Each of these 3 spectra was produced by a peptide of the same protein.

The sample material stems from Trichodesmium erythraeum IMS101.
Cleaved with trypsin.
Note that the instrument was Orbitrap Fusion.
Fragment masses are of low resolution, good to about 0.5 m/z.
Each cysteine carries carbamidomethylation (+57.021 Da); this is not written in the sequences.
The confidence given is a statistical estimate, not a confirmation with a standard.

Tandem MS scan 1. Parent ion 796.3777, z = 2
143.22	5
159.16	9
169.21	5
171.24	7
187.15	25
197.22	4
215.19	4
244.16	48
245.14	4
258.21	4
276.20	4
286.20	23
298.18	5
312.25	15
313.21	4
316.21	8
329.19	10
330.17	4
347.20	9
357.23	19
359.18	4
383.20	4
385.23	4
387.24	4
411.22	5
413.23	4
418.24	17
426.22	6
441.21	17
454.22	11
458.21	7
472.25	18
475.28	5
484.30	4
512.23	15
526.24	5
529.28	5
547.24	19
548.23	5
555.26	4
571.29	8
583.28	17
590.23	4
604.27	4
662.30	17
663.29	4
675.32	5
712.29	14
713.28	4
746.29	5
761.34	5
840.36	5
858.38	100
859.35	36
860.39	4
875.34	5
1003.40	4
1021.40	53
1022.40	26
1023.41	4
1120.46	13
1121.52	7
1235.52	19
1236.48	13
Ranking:
1) DAGLDVYPVDEAAEK - very high, 99%
Ions assigned: y2 (276.20), y3 (347.20), y4 (418.24), y5 (547.24), y6 (662.30), y7 (761.34), y8 (858.38), y9 (1021.40), y10 (1120.46), y11 (1235.52), b2 (187.15), b3 (244.16), b4 (357.23), b5 (472.25), b6 (571.29), y2-18 (258.21), y5-18 (529.28), y8-18 (840.36), y9-18 (1003.40), b2-18 (169.21), b5-18 (454.22), a2 (159.16), a4 or y3-18 (329.19), y5 iso1 (548.23), y6 iso1 (663.29), y8 iso1 (859.35), y9 iso1 (1022.40), y10 iso1 (1121.52), y11 iso1 (1236.48)

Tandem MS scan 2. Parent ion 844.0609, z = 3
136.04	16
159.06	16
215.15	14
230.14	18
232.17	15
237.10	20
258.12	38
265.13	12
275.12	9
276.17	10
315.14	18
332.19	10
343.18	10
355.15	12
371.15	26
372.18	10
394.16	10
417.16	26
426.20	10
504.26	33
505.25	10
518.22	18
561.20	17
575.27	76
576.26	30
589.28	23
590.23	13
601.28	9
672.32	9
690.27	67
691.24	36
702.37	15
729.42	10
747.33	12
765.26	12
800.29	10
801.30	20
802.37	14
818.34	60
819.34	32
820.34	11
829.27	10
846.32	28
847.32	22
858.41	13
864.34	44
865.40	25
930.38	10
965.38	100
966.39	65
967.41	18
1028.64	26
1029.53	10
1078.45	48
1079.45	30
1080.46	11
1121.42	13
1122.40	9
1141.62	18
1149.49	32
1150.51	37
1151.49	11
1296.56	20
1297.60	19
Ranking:
1) TYEQGEGVPCLFAIFQDASGQGR - very high, 99%
Ions assigned: y2 (232.17), y4 (417.16), y5 (504.26), y6 (575.27), y7 (690.27), y8 (818.34), y9 (965.38), y10 (1078.45), y11 (1149.49), y12 (1296.56), b2 (265.13), b3 (394.16), b7 (765.26), b8 (864.34), b10 (1121.42), b21^2 (1150.51), y3-17 (343.18), y8-18 (800.29), y8-17 (801.30), b7-18 (747.33), b8-18 (846.32), a2 (237.10), b5-18 or b10^2 (561.20), Imm-Y (136.04), y5 iso1 (505.25), y6 iso1 (576.26), y8 iso1 (819.34), b8 iso1 (865.40), y9 iso1 (966.39), y10 iso1 (1079.45), b10 iso1 (1122.40), y12 iso1 (1297.60)

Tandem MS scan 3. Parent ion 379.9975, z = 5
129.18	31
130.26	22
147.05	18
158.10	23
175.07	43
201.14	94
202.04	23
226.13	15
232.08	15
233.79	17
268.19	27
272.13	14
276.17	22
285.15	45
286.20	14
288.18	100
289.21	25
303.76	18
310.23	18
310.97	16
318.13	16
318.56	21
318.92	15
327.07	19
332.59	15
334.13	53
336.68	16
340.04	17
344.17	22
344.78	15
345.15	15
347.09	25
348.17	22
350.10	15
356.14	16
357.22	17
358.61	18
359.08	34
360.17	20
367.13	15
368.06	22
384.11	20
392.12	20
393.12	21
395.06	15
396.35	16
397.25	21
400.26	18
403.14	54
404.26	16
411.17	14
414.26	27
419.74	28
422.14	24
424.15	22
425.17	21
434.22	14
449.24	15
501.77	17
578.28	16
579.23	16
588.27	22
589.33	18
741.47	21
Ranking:
1) RQEAEHSIEEVGKDLR - high, 95%
Ions assigned: y1 (175.07), y2 (288.18), y3 (403.14), y5 (588.27), b2 (285.15), b3 (414.26), b7^2 (419.74), y1-17 (158.10), a1 (129.18), y3 iso1 (404.26)

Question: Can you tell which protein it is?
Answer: Ketol-acid reductoisomerase (NADP(+)) (ilvC, Q10WP7).

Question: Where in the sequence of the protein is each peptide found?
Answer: DAGLDVYPVDEAAEK (59-73), TYEQGEGVPCLFAIFQDASGQGR (140-162), RQEAEHSIEEVGKDLR (307-322).

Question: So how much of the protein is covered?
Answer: Coverage: 54 of 331 residues, 16%.